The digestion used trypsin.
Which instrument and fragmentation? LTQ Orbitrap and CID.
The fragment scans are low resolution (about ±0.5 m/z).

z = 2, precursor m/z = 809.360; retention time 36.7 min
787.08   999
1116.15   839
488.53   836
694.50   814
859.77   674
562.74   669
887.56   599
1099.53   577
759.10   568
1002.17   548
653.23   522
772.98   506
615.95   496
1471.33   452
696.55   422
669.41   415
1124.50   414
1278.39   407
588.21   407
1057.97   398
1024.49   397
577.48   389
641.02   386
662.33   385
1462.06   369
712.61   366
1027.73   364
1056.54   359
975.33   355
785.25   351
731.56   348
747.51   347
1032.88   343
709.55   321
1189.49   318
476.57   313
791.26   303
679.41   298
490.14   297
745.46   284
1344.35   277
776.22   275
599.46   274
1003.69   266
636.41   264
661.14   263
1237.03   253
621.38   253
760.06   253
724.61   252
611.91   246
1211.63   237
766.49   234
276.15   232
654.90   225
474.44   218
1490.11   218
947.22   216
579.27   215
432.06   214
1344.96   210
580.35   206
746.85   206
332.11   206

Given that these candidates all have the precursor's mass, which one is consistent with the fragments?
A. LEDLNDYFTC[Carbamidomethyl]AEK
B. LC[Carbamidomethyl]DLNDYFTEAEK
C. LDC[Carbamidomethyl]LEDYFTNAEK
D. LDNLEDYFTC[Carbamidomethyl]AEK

The peptide is LC[Carbamidomethyl]DLNDYFTEAEK (B).

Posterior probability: 99%
Annotation: y(2) (276.15) | b(5) (615.95) | y(8) (1002.17) | y(9) (1116.15) | y(11) (1344.35) | b(12) (1471.33)